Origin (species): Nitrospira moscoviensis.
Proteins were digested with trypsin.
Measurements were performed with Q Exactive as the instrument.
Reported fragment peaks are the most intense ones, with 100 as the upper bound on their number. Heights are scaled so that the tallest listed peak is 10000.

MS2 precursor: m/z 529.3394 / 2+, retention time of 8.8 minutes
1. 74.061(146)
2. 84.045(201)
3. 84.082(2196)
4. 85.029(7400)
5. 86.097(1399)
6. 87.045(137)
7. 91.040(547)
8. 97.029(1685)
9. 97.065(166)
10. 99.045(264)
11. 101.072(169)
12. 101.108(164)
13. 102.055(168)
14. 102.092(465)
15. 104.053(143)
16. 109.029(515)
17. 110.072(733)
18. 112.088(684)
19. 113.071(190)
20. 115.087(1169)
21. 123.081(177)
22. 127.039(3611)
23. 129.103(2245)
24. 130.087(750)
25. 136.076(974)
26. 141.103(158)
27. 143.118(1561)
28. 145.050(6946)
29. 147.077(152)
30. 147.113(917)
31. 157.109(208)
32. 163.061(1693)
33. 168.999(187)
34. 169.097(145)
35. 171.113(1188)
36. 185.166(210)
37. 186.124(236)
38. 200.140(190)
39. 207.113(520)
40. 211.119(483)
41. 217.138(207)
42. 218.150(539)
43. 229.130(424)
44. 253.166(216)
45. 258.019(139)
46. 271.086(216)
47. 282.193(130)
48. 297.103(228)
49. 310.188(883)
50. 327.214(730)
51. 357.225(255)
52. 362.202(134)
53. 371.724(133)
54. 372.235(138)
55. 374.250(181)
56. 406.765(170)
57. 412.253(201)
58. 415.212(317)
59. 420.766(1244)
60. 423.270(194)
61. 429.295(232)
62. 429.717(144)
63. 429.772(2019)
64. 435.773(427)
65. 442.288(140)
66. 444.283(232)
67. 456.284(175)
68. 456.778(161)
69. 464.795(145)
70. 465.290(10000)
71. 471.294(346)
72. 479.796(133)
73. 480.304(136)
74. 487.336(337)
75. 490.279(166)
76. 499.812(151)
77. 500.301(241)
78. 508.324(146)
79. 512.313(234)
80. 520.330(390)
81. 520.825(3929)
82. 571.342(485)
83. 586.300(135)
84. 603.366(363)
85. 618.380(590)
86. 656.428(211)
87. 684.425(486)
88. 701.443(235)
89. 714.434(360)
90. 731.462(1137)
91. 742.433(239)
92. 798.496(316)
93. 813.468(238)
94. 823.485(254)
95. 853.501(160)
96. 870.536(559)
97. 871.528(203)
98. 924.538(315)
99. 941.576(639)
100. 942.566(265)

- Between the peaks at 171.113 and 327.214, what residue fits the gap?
  The separation is 156.101, consistent with arginine (R) at residue mass 156.101.

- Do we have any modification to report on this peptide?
  Nope.

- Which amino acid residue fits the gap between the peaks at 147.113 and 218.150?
  Subtraction gives 71.037, which matches the residue mass of alanine (A) (71.037).

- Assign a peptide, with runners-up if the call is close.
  {"VARLMIRAK": "99%"}

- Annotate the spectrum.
  147.113	y1
218.150	y2
374.250	y3
487.336	y4
618.380	y5
731.462	y6
444.283	y7^2
171.113	b2
327.214	b3
571.342	b5
684.425	b6
420.766	b7^2
456.284	b8^2
129.103	y1-18
130.087	y1-17
200.140	y2-18
357.225	y3-17
714.434	y6-17
870.536	y7-17
435.773	y7-17^2
941.576	y8-17
471.294	y8-17^2
310.188	b3-17
423.270	b4-17
412.253	b7-17^2
143.118	a2
656.428	a6
520.330	p-18^2
520.825	p-17^2
84.082	imm K-17
86.097	imm L/I
101.108	imm K
104.053	imm M
112.088	imm R-17

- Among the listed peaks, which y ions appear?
  y1, y2, y3, y4, y5, y6 and y7.

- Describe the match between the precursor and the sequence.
  The m/z should be 529.3368 in theory, so the error is +5.0 ppm.